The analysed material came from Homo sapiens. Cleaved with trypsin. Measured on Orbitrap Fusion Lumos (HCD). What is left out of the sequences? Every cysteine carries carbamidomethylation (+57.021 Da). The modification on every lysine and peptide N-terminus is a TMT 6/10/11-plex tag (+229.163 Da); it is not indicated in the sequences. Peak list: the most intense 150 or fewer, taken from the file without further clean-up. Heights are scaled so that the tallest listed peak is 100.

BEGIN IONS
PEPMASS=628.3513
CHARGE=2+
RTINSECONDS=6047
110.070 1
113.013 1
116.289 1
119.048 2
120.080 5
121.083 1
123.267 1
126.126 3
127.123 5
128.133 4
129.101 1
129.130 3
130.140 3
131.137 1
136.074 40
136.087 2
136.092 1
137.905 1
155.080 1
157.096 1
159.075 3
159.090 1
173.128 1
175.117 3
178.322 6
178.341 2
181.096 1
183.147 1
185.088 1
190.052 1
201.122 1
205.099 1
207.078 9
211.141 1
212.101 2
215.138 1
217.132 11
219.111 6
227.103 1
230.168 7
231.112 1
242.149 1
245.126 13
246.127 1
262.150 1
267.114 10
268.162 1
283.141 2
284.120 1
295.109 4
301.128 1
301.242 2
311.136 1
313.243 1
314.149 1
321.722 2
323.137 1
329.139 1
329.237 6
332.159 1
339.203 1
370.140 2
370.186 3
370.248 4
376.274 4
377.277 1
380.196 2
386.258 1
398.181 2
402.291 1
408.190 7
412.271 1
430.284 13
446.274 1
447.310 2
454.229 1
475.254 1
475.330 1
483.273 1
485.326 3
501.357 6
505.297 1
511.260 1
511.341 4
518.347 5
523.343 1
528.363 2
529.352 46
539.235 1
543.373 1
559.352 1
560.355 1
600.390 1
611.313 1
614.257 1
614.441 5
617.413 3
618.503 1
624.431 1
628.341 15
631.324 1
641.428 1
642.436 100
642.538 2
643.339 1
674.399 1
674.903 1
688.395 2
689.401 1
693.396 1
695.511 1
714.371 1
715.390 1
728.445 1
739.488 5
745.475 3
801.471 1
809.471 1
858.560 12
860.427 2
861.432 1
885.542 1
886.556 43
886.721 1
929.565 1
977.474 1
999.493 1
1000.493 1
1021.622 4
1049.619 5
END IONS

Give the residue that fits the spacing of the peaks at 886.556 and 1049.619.
Observed 163.063, residue mass 163.063, matched to tyrosine (Y).

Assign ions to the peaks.
120.080 (Imm-F), 121.083 (Imm-F+i), 126.126 (reporter ion), 127.123 (reporter ion), 128.133 (reporter ion), 129.130 (reporter ion), 130.140 (reporter ion), 131.137 (reporter ion), 136.074 (Imm-Y), 173.128 (internal TV-CO), 201.122 (internal TV), 207.078 (y2), 217.132 (internal PF-CO), 230.168 (cleaved tag), 245.126 (internal PF), 246.127 (internal PF+i), 267.114 (internal YM-CO), 283.141 (internal FY-CO), 295.109 (internal YM), 301.242 (a1), 311.136 (internal FY), 329.237 (b1), 370.140 (y3), 402.291 (a2), 408.190 (internal PFY), 412.271 (b2-H2O), 430.284 (b2), 501.357 (a3), 511.341 (b3-H2O), 529.352 (b3), 614.257 (y5), 614.441 (a4), 624.431 (b4-H2O), 642.436 (b4), 739.488 (b5), 858.560 (a6), 886.556 (b6), 1021.622 (a7), 1049.619 (b7)

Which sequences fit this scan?
VTVIPFYMG, probability 99%

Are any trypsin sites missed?
None.